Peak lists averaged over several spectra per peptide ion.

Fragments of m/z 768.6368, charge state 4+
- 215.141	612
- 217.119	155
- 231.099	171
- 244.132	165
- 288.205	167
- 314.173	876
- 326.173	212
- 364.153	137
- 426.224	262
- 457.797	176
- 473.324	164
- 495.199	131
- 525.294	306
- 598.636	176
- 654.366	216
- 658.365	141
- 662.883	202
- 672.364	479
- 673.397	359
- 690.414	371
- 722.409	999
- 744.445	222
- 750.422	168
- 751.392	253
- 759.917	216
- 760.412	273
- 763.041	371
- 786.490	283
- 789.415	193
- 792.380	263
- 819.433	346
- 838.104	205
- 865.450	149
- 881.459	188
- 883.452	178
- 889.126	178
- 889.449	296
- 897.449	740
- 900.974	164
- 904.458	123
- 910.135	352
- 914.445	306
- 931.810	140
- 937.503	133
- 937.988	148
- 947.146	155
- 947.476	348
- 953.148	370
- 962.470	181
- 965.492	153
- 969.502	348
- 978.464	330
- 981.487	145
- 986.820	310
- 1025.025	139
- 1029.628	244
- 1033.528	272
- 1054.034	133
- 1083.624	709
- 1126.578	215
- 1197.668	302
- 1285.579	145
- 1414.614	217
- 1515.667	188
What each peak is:
  722.409 y13^2
  314.173 internal LAE
  215.141 b2
  690.414 y13-64^2
  953.148 y24^3
  673.397 y6
  910.135 y23^3
  969.502 y17^2
  986.820 y25^3
  786.490 y7
  1033.528 y18^2
  751.392 y19^3
  1029.628 y9
  1126.578 y19^2
  326.173 b3-18
  838.104 y21^3
  457.797 y8^2
  900.974 y16^2
  473.324 y4
  1025.025 y18-17^2
  364.153 internal SEF
  937.503 y17-64^2
  495.199 internal HNQD
Putative IDs:
  ITESEFLWQHNQDPM(ox)AVDKLAEGIRK: 99%
Molecular formula: C135H211N37O43S | Matched intensity: 42% | Protein: Transaldolase B (talB, P0A870) | Residues: 276-301

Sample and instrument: Sample from Escherichia coli. Fragmentation was carried out by HCD.